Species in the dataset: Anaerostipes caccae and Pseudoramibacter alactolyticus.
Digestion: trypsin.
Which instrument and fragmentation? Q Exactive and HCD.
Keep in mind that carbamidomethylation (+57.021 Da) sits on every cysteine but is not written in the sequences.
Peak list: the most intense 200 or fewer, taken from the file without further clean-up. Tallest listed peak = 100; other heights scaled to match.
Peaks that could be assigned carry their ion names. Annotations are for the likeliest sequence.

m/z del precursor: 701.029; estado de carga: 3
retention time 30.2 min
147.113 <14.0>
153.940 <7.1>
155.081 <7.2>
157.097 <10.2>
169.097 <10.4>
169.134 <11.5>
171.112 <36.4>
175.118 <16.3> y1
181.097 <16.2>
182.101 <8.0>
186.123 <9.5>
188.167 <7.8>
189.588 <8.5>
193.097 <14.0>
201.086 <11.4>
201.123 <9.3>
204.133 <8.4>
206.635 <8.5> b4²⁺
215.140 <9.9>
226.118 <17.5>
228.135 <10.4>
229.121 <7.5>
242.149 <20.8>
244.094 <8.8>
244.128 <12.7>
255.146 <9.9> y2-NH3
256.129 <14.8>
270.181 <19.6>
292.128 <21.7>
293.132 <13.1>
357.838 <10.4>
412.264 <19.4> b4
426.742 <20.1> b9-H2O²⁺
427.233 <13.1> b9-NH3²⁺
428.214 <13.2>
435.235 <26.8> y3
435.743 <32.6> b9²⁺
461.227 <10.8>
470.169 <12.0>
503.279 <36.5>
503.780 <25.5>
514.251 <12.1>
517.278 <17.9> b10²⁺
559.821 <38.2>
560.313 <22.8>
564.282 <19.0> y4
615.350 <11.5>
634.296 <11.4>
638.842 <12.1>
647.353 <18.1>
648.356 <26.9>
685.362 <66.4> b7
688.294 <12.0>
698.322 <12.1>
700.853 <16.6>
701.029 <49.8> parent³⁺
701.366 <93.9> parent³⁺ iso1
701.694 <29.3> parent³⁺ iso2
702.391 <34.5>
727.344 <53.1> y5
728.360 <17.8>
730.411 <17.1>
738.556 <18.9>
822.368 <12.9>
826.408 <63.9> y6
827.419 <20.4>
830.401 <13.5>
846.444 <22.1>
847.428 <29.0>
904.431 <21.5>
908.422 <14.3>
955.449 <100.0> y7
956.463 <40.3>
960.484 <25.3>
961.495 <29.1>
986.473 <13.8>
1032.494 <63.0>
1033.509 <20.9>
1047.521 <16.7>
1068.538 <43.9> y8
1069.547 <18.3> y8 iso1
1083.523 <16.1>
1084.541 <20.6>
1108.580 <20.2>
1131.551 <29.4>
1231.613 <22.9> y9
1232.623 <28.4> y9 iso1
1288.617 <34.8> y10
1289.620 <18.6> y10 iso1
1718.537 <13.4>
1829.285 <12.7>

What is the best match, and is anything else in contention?
- RGVVTGDKGYIEVYEYPR (99%)

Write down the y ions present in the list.
y1, y3, y4, y5, y6, y7, y8, y9 and y10.

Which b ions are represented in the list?
b4, b7, b9 and b10.

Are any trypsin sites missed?
2, after R1 and K8.

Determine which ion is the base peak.
The peak at m/z 955.449 is the ion y7, which here means the last 7 residues (EVYEYPR), charge 1+.